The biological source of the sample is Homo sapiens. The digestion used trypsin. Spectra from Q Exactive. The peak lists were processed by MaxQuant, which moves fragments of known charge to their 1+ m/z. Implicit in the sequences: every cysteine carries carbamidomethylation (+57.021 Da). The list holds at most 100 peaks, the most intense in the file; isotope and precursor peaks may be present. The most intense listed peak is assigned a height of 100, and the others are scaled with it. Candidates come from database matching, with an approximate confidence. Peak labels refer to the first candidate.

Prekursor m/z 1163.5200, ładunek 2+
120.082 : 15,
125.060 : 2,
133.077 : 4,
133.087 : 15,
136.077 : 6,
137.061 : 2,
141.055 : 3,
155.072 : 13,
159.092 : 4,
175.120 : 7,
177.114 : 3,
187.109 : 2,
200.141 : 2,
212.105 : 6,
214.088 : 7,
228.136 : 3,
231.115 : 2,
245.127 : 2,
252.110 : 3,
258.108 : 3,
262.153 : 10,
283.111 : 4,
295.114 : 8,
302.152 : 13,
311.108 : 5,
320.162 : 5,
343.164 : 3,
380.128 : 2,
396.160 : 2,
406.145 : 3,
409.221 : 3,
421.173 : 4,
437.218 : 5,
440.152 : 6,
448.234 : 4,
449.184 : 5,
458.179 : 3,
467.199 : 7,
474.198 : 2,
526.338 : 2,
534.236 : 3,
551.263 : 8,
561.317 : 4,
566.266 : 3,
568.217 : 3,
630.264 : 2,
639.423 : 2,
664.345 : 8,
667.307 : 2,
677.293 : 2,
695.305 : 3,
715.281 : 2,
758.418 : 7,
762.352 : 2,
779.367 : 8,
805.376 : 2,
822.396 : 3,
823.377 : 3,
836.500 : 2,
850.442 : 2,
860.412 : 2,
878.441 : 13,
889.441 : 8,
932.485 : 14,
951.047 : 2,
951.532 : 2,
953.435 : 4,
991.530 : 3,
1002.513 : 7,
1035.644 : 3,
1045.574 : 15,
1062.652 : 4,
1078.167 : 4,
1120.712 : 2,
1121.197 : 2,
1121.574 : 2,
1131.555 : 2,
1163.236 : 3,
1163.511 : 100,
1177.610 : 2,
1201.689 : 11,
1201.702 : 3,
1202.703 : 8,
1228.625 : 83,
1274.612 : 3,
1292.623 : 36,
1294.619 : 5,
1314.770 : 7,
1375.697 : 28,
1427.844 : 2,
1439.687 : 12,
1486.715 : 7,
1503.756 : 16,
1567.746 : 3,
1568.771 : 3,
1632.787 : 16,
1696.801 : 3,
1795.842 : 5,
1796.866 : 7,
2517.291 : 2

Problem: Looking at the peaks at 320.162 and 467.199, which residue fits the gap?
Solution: The residue matching the gap of 147.037 is methionine (M) with oxidation, residue mass 147.035.

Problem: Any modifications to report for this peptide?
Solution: Yes, report oxidation on M4 and oxidation on M14.

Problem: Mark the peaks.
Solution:
1228.63	y10-CH4SO
1292.62	y10
1375.70	y11-CH4SO
1632.79	y13-CH4SO
1503.76	y12-CH4SO
120.08	F immonium
302.15	b3-H2O
1439.69	y11
262.15	y2
889.44	y7-CH4SO
467.20	b4
175.12	y1
440.15	internal M[Oxidation]YE
136.08	Y immonium
449.18	b4-H2O
320.16	b3
448.23	y3
421.17	internal YEQ
561.32	y4
953.44	y7
159.09	W immonium
458.18	internal FM[Oxidation]Y
1274.61	y10-H2O
695.31	b6-CH4SO
566.27	b5-CH4SO
822.40	y6
1696.80	y13
1567.75	y12
245.13	y2-NH3
630.26	b5
805.38	y6-NH3
396.16	internal TFM[Oxidation]

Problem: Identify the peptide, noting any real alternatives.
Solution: ATFM[Oxidation]YEQFPELMNM[Oxidation]LWSR (confidence 98%)

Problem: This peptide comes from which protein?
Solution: Clathrin interactor 1 (CLINT1, Q14677), residues 50 to 67.